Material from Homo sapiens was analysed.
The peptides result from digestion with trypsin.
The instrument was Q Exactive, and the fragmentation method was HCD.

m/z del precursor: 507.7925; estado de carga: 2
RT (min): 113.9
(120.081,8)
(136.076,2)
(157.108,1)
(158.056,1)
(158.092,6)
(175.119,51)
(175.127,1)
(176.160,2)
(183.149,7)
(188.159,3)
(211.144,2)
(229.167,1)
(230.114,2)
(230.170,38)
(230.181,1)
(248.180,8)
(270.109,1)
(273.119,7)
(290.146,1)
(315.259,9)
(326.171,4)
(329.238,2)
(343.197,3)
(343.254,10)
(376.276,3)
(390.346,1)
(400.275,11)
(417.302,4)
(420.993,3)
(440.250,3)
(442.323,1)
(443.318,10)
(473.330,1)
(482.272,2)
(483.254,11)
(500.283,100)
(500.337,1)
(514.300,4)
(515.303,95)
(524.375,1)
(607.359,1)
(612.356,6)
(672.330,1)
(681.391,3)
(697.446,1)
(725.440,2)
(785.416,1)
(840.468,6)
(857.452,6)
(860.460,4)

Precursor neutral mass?
1013.570 Da [(m/z − 1.00728) × 2].

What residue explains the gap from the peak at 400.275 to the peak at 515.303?
Difference 115.028, in line with aspartate (D) (residue mass 115.027).

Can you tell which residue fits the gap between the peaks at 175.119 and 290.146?
Spacing 115.027 -> aspartate (D), residue mass 115.027.

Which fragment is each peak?
y1 = 175.119, y2 = 290.146, y4 = 500.283, y6 = 672.330, b1 = 343.254, b2 = 400.275, b3 = 515.303, b4 = 612.356, b5 = 725.440, b6 = 840.468, y1-H2O = 157.108, y1-NH3 = 158.092, y2-NH3 = 273.119, y4-H2O = 482.272, y4-NH3 = 483.254, a1 = 315.259, a5 = 697.446, int. PL-CO = 183.149, int. PL = 211.144, int. GDP = 270.109, int. DPL = 326.171, intact tag = 230.170

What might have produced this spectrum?
(tmt)-IGDPLDR (confidence 99%)

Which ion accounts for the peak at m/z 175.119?
m/z 175.119 is assigned as y1, that is, the last residue (R), charge 1+.

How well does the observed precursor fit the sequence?
A theoretical m/z of 507.7927 puts the error at -0.4 ppm.

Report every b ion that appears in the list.
b1, b2, b3, b4, b5 and b6.